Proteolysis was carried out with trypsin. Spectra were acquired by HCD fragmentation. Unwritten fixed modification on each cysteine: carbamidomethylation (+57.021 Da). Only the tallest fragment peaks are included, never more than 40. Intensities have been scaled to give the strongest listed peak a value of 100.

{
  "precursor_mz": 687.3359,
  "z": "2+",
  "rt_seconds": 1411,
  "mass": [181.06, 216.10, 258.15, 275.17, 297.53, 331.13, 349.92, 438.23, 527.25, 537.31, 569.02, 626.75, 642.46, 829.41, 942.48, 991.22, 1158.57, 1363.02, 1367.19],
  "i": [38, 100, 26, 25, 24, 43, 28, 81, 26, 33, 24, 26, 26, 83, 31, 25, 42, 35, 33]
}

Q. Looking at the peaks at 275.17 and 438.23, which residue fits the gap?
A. Measured gap 163.06 versus residue mass 163.06: a match to tyrosine (Y).

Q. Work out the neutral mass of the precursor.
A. 1372.657 Da = 2 × (m/z − 1.00728).

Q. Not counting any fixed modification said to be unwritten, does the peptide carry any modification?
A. Modifications to report: none.

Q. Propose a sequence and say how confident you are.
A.
* SQDTIYEVYQK (confidence 0.99)

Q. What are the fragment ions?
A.
| m/z | ion |
|---|---|
| 216.10 | b2 |
| 258.15 | y2-NH3 |
| 275.17 | y2 |
| 331.13 | b3 |
| 438.23 | y3 |
| 527.25 | b5-H2O |
| 537.31 | y4 |
| 829.41 | y6 |
| 1158.57 | y9 |

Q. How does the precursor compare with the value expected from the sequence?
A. Computed m/z 687.3328, giving +4.5 ppm error.

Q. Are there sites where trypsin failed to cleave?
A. There are none.

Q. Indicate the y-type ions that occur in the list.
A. y2, y3, y4, y6 and y9.